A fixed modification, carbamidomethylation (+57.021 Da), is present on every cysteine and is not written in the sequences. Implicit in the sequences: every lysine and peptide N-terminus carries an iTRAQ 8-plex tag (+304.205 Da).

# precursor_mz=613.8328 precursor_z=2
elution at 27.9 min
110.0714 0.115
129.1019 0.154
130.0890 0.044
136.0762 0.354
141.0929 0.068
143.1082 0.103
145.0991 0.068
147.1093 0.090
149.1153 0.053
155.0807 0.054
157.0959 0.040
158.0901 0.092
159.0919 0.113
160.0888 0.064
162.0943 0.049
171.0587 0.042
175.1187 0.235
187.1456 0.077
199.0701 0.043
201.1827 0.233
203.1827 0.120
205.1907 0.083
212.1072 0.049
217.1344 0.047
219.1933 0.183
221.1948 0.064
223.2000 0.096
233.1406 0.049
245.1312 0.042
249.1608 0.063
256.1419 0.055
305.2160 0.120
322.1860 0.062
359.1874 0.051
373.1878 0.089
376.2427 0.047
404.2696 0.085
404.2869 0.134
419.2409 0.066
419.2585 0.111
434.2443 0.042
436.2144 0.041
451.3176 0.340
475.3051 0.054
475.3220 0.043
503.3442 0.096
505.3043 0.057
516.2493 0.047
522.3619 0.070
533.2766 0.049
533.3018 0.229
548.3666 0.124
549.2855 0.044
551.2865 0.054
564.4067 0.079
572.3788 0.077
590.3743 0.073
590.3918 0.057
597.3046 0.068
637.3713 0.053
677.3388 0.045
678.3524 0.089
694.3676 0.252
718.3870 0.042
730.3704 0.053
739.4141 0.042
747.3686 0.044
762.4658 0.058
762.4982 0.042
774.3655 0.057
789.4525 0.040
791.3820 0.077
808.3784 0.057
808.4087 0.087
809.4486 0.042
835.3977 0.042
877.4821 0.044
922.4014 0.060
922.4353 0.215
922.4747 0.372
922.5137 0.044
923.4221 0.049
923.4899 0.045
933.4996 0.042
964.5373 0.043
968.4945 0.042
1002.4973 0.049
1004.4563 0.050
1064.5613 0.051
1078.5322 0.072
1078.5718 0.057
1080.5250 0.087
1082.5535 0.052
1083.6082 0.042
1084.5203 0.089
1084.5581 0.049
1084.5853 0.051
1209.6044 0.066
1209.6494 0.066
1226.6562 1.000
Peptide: NNPFQFR, 0.90
Formula: C49[13C]7H83N16[15N]O14 | Calculated monoisotopic mass: 1225.6511 Da | Intensity explained: 25% | Backbone bonds with an ion: 5 of 6 | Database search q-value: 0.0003 | Measured neutral mass: 1225.651 Da
Ion assignments: 158.0901 [y1-17], 175.1187 [y1], 322.1860 [y2], 419.2585 [b1], 505.3043 [a2], 533.3018 [b2], 597.3046 [y4], 677.3388 [y5-17], 694.3676 [y5], 791.3820 [y6-17], 808.4087 [y6], 1226.6562 [prec]

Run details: Derived from Felis catus. Conditions of this sample: time: 7 days post-infection. The proteins underwent trypsin digestion. Instrument for these spectra: TripleTOF 5600.